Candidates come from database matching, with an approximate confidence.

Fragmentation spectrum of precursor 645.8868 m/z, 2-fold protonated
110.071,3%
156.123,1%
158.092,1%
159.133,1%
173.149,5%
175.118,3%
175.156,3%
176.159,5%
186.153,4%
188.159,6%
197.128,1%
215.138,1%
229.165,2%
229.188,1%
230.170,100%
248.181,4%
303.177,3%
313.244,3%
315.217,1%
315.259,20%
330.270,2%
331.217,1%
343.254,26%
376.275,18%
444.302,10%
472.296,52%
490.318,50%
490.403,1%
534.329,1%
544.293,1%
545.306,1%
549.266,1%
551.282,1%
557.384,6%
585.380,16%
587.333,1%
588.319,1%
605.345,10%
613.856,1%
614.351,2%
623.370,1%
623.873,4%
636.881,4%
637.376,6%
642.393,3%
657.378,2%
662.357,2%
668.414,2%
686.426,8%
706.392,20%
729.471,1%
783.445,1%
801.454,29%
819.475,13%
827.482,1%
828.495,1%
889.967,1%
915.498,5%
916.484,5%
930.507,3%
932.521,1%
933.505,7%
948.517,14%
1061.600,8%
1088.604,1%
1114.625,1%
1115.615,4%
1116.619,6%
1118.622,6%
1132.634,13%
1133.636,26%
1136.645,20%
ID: (+229.16)-LEITDNK(+229.16), 0.99
PTMs: a TMT 6/10/11-plex tag on the N-terminus and a TMT 6/10/11-plex tag on K7 | Formula: C51[13C]8H101N11[15N]2O18 | Mass error: -0.5 ppm | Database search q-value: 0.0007 | Precursor neutral mass: 1289.759 Da | Order not shown by the fragments: none
Labelled peaks:
197.128 → IT-H2O internal
215.138 → IT internal
230.170 → cleaved tag
315.259 → a1
343.254 → b1
376.275 → y1
444.302 → a2
472.296 → b2
490.318 → y2
557.384 → a3
585.380 → b3
587.333 → y3-H2O
588.319 → y3-NH3
605.345 → y3
636.881 → prec-H2O++
637.376 → prec-NH3++
668.414 → b4-H2O
686.426 → b4
706.392 → y4
783.445 → b5-H2O
801.454 → b5
819.475 → y5
915.498 → b6
930.507 → y6-H2O
948.517 → y6

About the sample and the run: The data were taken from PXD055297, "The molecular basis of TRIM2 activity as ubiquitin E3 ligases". Species in the dataset: Homo sapiens and Mus musculus. Sample details: method: TMT isobaric labelling, high pH reversed-phase fractionation, nanoLC-MS/MS DDA; fraction: fraction 11. The digesting enzyme was trypsin. Fragmentation type: HCD.